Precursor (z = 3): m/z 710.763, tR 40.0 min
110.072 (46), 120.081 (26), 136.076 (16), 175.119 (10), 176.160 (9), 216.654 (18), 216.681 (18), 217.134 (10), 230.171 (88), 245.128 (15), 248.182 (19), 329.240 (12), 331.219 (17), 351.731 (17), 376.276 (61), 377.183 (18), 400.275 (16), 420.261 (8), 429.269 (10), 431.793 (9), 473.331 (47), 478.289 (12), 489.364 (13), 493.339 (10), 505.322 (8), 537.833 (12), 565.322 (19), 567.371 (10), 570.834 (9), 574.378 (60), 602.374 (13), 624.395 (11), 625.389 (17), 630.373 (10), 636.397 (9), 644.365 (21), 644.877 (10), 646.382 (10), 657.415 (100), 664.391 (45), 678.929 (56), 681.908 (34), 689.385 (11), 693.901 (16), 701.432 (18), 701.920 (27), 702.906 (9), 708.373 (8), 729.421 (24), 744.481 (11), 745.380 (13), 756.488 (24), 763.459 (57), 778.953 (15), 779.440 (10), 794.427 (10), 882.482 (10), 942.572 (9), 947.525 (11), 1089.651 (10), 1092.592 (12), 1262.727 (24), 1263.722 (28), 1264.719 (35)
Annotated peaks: 110.072 imm. H | 120.081 imm. F | 230.171 intact tag | 351.731 b(2)(2+) | 376.276 y(1) | 420.261 b(3)(2+) | 570.834 b(6)(2+) | 574.378 y(3) | 644.365 b(7)(2+) | 646.382 y(10)(2+) | 693.901 b(8)(2+) | 729.421 b(9)(2+) | 744.481 y(5) | 778.953 b(10)(2+)
Putative peptide: [TMT6plex]-K[TMT6plex]DHPFGFVAVPTK[TMT6plex] (confident)
PTMs: a TMT 6/10/11-plex tag on the N-terminus, a TMT 6/10/11-plex tag on K1 and a TMT 6/10/11-plex tag on K13 | Share of listed intensity explained: 30% | Bond coverage: 8 of 12 | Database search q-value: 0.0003 | Protein match: SUMO-conjugating enzyme UBC9 (Ube2i, P63281) | Position in protein: 18-30 | Taxon: Rattus norvegicus | Neutral mass: 2129.267 Da

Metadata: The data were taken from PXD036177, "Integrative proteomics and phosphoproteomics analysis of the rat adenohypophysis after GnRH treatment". This one is from Rattus norvegicus. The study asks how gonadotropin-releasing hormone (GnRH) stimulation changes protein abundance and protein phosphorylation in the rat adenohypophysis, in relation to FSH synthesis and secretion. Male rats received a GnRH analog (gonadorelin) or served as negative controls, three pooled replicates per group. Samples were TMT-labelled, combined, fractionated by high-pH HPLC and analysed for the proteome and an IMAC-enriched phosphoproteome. Sample conditions: material: adenohypophysis; multiplexed conditions: negative control and GnRH (gonadorelin) treated. The protein sample was treated with trypsin for digestion. How were the spectra acquired? On Q Exactive HF, using HCD.